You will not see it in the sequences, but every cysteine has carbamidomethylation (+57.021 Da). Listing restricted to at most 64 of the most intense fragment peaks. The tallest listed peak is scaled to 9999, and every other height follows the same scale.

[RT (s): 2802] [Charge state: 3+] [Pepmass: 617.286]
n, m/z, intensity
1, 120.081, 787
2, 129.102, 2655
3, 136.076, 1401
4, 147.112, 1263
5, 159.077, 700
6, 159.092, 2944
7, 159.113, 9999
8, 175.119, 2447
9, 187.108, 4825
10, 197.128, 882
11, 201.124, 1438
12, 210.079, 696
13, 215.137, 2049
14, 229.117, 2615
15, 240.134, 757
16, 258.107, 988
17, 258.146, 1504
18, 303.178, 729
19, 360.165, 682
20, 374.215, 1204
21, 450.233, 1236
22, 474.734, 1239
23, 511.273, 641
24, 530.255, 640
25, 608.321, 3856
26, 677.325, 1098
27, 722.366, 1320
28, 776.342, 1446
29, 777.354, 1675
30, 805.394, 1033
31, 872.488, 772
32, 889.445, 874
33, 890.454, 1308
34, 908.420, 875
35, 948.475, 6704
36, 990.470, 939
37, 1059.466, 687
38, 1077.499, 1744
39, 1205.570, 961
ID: SVASGGWQEPENPHAQR - strong
Modified residues: none
Share of listed intensity explained: 62%
Bonds covered: 11 of 16
Observed mass: 1848.836 Da
Residues the ladder does not order: S1-V2, S4-W7, P10-E11
Peak assignments:
internal-AS: 159.077
Imm-W: 159.092
a2: 159.113
y1: 175.119
b2: 187.108
b3-H2O: 240.134
internal-QE: 258.107
b3: 258.146
y2: 303.178
y3: 374.215
y8^2: 474.734
y4: 511.273
y9-H2O^2: 530.255
y5: 608.321
y6: 722.366
y8: 948.475
y9: 1077.499
y10: 1205.570

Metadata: The sample was prepared from Rattus norvegicus. Cleaved with trypsin. The mass spectrometer used for acquisition was Q Exactive.